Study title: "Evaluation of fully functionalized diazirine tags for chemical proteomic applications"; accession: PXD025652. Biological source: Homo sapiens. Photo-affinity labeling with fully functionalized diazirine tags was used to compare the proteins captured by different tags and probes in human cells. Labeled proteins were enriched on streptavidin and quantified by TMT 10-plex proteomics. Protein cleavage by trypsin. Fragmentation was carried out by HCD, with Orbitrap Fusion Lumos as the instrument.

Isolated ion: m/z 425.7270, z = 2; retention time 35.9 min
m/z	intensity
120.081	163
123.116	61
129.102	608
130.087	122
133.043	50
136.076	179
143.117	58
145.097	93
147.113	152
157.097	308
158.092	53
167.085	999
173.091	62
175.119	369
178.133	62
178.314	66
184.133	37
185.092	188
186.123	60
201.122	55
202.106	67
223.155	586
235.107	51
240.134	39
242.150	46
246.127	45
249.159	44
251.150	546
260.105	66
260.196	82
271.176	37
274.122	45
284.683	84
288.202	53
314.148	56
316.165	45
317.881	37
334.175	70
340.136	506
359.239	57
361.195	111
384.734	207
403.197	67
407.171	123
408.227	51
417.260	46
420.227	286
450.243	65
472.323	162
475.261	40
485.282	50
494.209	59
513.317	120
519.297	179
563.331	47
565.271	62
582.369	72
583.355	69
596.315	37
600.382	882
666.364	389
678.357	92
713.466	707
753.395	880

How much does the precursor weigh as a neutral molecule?
The expression (m/z − 1.00728) × 2 evaluates to 849.439 Da.

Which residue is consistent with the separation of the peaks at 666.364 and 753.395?
Taking the difference yields 87.031, in agreement with serine (S), residue mass 87.032.

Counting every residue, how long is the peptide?
The peptide is 7 residues long.

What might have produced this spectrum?
PSFVC(cam)LK
Certainty: near certain

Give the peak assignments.
y1: 147.113
y2: 260.196
y3: 420.227
y4: 519.297
y5: 666.364
y6: 753.395
b2: 185.092
y1-H2O: 129.102
y1-NH3: 130.087
y3-NH3: 403.197
b3-H2O: 314.148
a2: 157.097
internal-SFV-H2O: 316.165
internal-SFV: 334.175
internal-FVC(cam): 407.171
internal-SFVC(cam): 494.209
immonium F: 120.081
immonium C(cam): 133.043

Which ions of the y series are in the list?
y1, y2, y3, y4, y5 and y6.

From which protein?
Prosaposin (PSAP, P07602), residues 472 to 478.

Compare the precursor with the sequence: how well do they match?
Computed m/z 425.7282, giving -2.8 ppm error.

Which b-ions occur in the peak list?
b2.